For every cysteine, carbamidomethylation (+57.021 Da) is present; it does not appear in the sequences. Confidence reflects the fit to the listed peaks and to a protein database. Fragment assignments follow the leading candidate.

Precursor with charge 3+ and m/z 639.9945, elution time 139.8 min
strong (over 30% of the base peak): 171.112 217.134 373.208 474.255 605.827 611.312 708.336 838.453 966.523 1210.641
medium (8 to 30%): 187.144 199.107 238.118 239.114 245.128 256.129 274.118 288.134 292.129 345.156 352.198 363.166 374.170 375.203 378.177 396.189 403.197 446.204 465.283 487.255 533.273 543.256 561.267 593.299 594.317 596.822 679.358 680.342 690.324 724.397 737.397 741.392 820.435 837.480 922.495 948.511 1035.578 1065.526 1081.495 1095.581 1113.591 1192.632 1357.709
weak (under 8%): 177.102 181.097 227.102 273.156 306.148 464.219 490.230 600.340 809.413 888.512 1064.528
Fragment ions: 373.208 is y3 +PEK, 474.255 is y4 +T, 611.312 is y5 +H, 724.397 is y6 +L, 837.480 is y7 +L, 966.523 is y8 +E, 1113.591 is y9 +F, 1210.641 is y10 +P, 605.827 is y10^2, 1357.709 is y11 +F, 679.358 is y11^2, 199.107 is b2 +PT, 256.129 is b3 +G, 403.197 is b4 +F, 490.230 is b5 +S, 561.267 is b6 +A, 708.336 is b7 +F, 1081.495 is b10 +PFE, 593.299 is y5-H2O, 948.511 is y8-H2O, 1095.581 is y9-H2O, 1192.632 is y10-H2O, 596.822 is y10-H2O^2, 181.097 is b2-H2O, 238.118 is b3-H2O, 543.256 is b6-H2O, 690.324 is b7-H2O, 171.112 is a2, 375.203 is a4, 533.273 is a6, 680.342 is a7, 217.134 is internal FP-CO, 227.102 is internal PE, 239.114 is internal HT, 245.128 is internal FP, 274.118 is internal GFS-H2O, 292.129 is internal GFS, 352.198 is internal LHT, 363.166 is internal GFSA, 374.170 is internal PFE, 465.283 is internal LLHT, 487.255 is internal PFEL, 600.340 is internal PFELL, 737.397 is internal PFELLH
Leading candidate: PTGFSAFPFELLHTPEK (confidence 0.99)
Calculated mass: 1916.9672 Da; Error: -2.9 ppm; Share of listed intensity explained: 81%; Bond coverage: 13 of 16; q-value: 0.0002; Source protein: Epoxide hydrolase 1 (EPHX1, P07099); Position in protein: 395-411; Protein's organism: Homo sapiens; Neutral mass: 1916.962 Da; Residues whose order the peaks leave open: P1-T2, P15-K17

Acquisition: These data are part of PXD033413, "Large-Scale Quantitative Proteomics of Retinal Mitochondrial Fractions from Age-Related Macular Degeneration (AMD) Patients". The sample analysed here came from Homo sapiens. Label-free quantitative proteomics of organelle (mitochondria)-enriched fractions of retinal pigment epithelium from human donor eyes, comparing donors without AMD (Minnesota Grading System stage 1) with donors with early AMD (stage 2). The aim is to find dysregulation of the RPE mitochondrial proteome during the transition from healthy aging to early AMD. Conditions of this sample: material: retinal pigment epithelium, organelle-enriched fraction; clinical group: early AMD (Minnesota Grading System stage 2). Digestion enzyme: trypsin. Instrument used: Orbitrap Fusion Lumos.